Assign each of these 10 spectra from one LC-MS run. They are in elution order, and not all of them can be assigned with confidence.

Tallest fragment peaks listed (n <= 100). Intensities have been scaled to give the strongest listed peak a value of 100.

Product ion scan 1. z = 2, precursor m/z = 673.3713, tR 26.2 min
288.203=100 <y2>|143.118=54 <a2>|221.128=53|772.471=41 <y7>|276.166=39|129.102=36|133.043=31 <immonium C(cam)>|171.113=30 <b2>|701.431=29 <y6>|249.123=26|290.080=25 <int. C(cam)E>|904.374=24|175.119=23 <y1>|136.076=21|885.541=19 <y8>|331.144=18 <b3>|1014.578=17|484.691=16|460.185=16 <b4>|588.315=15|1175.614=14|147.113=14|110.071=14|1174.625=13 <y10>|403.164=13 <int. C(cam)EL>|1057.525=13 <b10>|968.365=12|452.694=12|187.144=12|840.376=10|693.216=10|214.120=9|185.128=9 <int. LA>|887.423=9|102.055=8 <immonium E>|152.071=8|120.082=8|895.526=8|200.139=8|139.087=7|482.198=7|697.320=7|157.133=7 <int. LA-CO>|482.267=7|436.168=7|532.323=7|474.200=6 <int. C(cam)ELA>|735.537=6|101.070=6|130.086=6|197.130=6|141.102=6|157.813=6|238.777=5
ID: AVC(cam)ELAGIKDIR selected as M+1
Estimated probability: 99%
Elemental formula: C57H101N17O18S; Matched intensity: 49%; Backbone bonds with an ion: 7 of 11

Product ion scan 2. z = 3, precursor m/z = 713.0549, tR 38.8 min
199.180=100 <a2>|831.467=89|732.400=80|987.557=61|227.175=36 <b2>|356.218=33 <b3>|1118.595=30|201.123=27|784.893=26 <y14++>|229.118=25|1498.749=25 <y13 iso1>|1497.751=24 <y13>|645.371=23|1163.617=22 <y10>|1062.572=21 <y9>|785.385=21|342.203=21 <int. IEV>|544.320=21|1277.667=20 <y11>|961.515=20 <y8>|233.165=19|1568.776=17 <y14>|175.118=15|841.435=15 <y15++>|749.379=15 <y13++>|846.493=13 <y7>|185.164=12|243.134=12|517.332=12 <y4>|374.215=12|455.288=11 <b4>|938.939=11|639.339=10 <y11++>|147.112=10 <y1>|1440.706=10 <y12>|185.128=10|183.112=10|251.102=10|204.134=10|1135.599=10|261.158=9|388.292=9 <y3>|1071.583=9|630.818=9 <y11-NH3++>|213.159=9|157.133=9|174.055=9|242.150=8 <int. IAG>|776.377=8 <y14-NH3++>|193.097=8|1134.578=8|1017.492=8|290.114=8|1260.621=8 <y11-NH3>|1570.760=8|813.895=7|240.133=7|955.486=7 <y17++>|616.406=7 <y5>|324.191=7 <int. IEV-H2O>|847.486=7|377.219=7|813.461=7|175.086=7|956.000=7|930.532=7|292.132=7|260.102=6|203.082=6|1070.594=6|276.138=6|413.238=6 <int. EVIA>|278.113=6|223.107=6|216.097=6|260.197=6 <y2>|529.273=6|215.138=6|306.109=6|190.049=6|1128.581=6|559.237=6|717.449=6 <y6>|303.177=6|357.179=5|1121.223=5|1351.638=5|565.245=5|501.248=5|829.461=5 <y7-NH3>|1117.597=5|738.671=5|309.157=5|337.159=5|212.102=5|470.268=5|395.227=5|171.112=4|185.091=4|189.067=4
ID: LIEVIAGYNTTDETVEKIK selected as M+1
Estimated probability: 99%
Elemental formula: C95H158N22O33; Matched intensity: 40%; Backbone bonds with an ion: 17 of 18

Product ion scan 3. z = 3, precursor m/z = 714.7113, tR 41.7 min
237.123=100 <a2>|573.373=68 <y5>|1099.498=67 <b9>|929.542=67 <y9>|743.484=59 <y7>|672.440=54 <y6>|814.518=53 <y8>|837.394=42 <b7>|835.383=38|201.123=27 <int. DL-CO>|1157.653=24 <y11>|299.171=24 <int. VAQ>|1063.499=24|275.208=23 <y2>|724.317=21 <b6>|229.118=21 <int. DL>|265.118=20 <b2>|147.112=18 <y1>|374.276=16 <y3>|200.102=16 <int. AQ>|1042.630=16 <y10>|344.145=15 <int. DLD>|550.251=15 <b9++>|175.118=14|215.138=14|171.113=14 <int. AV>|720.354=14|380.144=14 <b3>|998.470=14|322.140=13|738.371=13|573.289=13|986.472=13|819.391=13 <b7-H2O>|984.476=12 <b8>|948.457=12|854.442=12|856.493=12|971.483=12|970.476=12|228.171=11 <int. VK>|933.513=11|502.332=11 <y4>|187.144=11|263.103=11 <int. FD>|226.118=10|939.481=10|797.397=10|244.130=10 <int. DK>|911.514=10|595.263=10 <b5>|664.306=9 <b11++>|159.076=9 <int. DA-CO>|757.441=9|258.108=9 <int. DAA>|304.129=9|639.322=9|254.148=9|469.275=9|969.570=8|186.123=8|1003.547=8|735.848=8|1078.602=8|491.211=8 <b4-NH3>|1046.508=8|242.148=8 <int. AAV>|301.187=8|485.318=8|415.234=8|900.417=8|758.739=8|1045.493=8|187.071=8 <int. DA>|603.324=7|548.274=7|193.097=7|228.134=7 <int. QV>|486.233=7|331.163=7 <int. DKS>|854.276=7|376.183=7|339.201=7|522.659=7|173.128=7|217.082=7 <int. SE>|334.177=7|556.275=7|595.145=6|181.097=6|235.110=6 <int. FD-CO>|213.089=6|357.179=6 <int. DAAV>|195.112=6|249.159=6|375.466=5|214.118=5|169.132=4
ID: TYDKSELFDLDAAVAQVKK selected as M+1
Estimated probability: 99%
Elemental formula: C96H153N23O32; Matched intensity: 63%; Backbone bonds with an ion: 16 of 18

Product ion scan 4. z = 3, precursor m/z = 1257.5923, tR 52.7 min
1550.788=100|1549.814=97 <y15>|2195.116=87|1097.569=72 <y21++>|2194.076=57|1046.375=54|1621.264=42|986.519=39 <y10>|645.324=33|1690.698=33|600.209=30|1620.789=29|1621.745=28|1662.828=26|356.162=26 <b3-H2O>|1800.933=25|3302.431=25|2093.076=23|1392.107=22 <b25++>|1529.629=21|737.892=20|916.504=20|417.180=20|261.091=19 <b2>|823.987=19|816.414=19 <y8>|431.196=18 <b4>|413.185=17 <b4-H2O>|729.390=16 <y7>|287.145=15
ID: EMLGVPDEEETETDPPAEHLPYGFVAVSPGEGLTR selected as M+2
Estimated probability: 60%

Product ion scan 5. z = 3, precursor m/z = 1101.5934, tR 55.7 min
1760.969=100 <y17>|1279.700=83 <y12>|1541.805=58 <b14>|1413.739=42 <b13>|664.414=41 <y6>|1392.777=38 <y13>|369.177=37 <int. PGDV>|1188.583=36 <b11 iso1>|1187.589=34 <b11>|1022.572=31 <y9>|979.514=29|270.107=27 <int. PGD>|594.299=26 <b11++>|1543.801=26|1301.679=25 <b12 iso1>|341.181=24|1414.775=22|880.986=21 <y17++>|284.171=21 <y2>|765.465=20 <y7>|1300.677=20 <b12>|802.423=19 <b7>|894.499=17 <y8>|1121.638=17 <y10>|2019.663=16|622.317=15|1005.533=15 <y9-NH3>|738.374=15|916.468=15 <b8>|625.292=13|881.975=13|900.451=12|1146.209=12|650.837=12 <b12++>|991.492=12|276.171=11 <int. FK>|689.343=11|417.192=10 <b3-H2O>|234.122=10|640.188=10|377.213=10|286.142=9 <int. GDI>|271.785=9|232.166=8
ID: WTFKPAANVGDILQPGDVIGTVQETPAVLHK selected as M+1
Estimated probability: 90%
Elemental formula: C151H237N39O44; Matched intensity: 75%; Backbone bonds with an ion: 14 of 30

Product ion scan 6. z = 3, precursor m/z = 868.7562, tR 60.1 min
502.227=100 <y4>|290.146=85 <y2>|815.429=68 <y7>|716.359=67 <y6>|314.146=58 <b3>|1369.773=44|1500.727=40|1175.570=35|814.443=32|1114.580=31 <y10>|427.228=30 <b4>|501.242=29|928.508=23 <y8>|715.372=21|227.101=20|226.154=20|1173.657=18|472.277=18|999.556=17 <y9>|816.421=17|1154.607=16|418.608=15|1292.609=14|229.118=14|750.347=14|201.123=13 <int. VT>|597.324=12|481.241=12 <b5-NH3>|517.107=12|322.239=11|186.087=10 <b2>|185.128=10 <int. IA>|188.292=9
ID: NAQIAC(cam)DFLQDNVDALVTIPN(deam)DR selected as M+1
Estimated probability: 90%
Elemental formula: C110H175N31O40S; Matched intensity: 56%; Backbone bonds with an ion: 10 of 22

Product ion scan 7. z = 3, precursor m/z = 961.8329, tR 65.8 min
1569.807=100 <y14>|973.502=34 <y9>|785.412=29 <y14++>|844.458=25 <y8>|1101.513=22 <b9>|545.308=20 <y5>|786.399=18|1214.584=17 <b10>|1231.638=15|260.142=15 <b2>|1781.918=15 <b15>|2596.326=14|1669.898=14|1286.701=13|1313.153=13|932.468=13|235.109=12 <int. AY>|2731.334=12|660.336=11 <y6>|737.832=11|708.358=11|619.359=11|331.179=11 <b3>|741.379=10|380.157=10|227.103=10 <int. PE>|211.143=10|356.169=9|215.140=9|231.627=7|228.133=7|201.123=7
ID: MKAYETMFVLVPELEKEAIDAEVAR selected as M+1
Estimated probability: 90%
Elemental formula: C129H208N30O40S2; Matched intensity: 60%; Backbone bonds with an ion: 10 of 24

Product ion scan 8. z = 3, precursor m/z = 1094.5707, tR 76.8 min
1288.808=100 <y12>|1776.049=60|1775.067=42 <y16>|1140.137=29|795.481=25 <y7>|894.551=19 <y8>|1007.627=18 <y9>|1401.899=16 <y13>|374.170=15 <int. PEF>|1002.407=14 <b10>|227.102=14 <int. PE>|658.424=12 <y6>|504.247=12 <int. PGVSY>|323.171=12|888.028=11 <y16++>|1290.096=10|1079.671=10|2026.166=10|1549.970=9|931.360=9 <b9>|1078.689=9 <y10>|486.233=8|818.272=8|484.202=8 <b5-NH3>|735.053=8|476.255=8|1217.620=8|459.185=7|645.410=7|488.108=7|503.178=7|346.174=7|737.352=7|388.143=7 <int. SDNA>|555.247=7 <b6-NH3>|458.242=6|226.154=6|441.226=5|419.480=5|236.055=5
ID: AISDNADEDAPGVSYPEFLPLAIVHTVALVR selected as M+2
Estimated probability: 90%
Elemental formula: C148H231N37O47; Matched intensity: 58%; Backbone bonds with an ion: 10 of 30

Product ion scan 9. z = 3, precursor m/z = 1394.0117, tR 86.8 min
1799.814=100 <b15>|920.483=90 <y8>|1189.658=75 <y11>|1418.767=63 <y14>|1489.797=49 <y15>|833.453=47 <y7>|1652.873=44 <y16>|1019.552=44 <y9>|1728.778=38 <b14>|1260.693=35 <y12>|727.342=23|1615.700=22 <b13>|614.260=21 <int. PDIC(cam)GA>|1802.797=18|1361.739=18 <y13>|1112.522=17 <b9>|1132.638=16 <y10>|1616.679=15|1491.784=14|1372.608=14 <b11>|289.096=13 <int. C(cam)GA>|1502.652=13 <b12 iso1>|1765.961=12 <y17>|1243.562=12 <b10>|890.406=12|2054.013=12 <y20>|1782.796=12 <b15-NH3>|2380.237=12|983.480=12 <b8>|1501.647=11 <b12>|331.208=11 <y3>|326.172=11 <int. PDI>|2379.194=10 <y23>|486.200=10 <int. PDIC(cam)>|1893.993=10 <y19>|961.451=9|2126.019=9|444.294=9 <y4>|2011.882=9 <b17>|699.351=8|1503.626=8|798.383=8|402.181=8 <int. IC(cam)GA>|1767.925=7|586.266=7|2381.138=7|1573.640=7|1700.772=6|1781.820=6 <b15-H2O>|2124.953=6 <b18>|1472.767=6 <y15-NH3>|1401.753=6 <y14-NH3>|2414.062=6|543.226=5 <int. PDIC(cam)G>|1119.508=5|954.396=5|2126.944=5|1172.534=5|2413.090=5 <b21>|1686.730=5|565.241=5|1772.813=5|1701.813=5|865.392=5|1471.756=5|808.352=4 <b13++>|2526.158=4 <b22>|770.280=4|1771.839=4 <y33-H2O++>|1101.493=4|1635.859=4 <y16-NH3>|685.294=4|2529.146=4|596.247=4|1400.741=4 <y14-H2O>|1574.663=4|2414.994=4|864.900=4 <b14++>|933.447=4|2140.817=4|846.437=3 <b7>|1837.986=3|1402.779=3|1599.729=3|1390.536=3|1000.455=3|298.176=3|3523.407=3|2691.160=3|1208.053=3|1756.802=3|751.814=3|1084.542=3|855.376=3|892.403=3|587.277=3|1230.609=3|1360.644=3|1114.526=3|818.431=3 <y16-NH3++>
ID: ILFEDEVHEMEENLAPDIC(cam)GALYAGTAGLVSPYELGVR selected as M+2
Estimated probability: 99%
Elemental formula: C185H285N45O61S2; Matched intensity: 75%; Backbone bonds with an ion: 25 of 37

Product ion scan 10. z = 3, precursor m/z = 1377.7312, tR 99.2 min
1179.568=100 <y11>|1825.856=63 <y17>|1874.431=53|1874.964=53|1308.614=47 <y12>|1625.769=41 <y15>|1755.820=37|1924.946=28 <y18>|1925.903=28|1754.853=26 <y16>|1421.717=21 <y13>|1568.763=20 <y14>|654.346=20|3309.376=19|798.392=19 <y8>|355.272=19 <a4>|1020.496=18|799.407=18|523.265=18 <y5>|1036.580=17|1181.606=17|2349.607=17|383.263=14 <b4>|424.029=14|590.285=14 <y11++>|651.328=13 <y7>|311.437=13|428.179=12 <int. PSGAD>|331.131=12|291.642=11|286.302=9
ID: IGVLPSGADLIIDKVAAETDLLVAEGFIEPHFFAGFSGGR selected as M+2
Estimated probability: 90%
Elemental formula: C191H294N46O56; Matched intensity: 56%; Backbone bonds with an ion: 12 of 39

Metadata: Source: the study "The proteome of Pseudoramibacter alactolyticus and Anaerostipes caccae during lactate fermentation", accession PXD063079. Species in the dataset: Anaerostipes caccae and Pseudoramibacter alactolyticus. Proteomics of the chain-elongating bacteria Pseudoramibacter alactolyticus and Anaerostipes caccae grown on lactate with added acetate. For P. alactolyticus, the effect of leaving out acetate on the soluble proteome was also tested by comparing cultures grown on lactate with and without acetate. Sample conditions: material: cells; time: mid-exponential phase. Enzyme: trypsin. Instrument = Q Exactive; fragmentation = HCD.